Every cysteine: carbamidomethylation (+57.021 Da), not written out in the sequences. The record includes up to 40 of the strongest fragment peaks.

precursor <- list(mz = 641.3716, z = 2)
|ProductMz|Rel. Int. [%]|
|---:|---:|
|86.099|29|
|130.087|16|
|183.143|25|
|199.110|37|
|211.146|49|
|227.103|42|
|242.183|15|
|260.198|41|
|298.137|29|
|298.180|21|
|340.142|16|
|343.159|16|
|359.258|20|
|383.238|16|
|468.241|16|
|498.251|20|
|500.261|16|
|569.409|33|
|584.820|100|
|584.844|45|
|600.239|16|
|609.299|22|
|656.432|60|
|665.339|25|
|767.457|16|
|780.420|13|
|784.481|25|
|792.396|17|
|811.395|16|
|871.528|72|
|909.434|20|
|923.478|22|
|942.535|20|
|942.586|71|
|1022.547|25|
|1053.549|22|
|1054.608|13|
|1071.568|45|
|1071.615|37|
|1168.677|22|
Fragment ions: 871.528 is y8, 656.432 is y6, 211.146 is b2, 584.844 is y11++, 227.103 is int. PE, 260.198 is y2, 199.110 is int. PE-CO, 1071.615 is y10, 569.409 is y5, 86.099 is imm(L/I), 784.481 is y7, 1022.547 is b10, 1168.677 is y11, 923.478 is b9, 609.299 is b6-NH3, 298.180 is int. SPL, 498.251 is b5, 792.396 is b8-H2O, 767.457 is y7-NH3, 130.087 is y1-NH3
Interpretation: LPEASQSPLVLK (99%)
Chemical formula: C58H100N14O18; Calculated monoisotopic mass: 1280.7340 Da; Explained intensity: 55%; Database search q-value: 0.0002; Order not fixed by the main ion series: E3-A4, P8-L9, L11-K12

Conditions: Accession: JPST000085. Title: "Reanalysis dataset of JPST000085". Sample source (organism): Homo sapiens. Experimental condition: strain: 585A1 induced pluripotent stem cell line; material: cells. Enzyme: trypsin. The measurements were made on TripleTOF 5600.